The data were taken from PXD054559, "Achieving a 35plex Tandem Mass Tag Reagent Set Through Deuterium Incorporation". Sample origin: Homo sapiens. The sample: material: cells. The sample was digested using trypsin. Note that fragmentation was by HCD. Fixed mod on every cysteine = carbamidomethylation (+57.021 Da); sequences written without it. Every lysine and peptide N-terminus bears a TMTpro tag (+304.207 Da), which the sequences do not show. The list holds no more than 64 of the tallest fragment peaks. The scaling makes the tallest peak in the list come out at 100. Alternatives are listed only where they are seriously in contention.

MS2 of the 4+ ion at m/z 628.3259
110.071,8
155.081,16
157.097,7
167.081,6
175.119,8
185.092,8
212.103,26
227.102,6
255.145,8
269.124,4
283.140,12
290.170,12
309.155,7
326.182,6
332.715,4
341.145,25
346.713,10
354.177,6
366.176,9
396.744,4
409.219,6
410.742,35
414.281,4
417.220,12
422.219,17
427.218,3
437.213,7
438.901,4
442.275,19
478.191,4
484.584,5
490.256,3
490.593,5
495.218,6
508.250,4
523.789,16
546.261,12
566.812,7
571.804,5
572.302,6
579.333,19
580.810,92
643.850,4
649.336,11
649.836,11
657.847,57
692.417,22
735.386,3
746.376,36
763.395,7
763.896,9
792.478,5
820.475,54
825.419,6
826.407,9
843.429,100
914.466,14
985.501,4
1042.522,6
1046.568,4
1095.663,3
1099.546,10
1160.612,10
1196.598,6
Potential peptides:
1. HHLQPENPGPGGAAPSLEQNR, probability 0.99
PTMs: only the fixed ones
Formula: C101[13C]7H169N33[15N]2O34
Cleavages seen: 16 of 20
Protein's organism: Homo sapiens
Order taken from the database: P5-E6, P8-G9, S16-L17, Q19-N20
Ions assigned:
843.429	y7
580.810	b7(2+)
657.847	b9(2+)
820.475	b4
746.376	y6
410.742	b4(2+)
212.103	NP internal
341.145	PEN internal
692.417	b3
442.275	b1
579.333	b2
422.219	y7(2+)
155.081	PG internal
523.789	b6(2+)
914.466	y8
417.220	y3
546.261	y4
283.140	PGGA internal
290.170	b2(2+)
649.836	b9-NH3(2+) iso1
649.336	b9-NH3(2+)
1099.546	y11
346.713	b3(2+)
1160.612	b7
366.176	NPGP internal
763.896	b12(2+) iso1
826.407	y7-NH3
110.071	H immonium
185.092	PS internal
175.119	y1
763.395	b12(2+)
437.213	PGPGGA internal
309.155	PGPG internal
157.097	PS-CO internal
572.302	b7-NH3(2+)
495.218	PENPG internal
1042.522	y10
227.102	PE internal
354.177	PGGAA internal
1196.598	y12
825.419	y7-H2O
167.081	PS-H2O internal
792.478	a4
490.593	b11(3+) iso1
571.804	b7-H2O(2+)
414.281	a1
985.501	y9
269.124	NPG internal
438.901	b9(3+)
1046.568	b6
490.256	b11(3+)
427.218	PSLE internal